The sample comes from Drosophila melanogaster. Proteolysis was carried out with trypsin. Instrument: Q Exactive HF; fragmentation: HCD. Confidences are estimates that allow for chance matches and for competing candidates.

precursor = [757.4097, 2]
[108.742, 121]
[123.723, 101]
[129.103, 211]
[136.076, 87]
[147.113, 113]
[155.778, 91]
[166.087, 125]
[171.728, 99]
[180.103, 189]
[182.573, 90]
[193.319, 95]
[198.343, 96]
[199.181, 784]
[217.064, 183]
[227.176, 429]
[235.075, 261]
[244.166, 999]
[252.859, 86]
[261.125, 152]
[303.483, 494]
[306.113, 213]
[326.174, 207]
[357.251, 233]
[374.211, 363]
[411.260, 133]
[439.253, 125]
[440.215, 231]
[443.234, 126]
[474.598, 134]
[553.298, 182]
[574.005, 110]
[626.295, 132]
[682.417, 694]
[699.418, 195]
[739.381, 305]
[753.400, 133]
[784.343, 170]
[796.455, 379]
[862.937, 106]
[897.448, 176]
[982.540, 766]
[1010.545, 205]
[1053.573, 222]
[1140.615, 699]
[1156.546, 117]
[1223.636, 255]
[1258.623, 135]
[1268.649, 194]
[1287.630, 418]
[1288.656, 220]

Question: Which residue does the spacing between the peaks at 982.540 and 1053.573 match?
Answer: The gap equals 71.033 and corresponds to alanine (A), which has a residue mass of 71.037.

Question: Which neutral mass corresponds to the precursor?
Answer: 1512.805 Da, calculated as (m/z − 1.00728) × 2.

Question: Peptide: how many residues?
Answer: It contains 13 residues.

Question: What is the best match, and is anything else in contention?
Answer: IIM[Oxidation]SAWNPLDIPK
Confidence: 99%
Competing matches: none

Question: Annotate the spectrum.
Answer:
y1-H2O	129.103
y1	147.113
a2	199.181
internal M[Oxidation]S-H2O	217.064
b2	227.176
internal M[Oxidation]S	235.075
y2	244.166
internal M[Oxidation]SA	306.113
internal PLD	326.174
y3	357.251
b3	374.211
internal PLDI	439.253
internal NPLD	440.215
b4-H2O	443.234
y6	682.417
y7	796.455
y8	982.540
y9	1053.573
y10	1140.615
y11	1287.630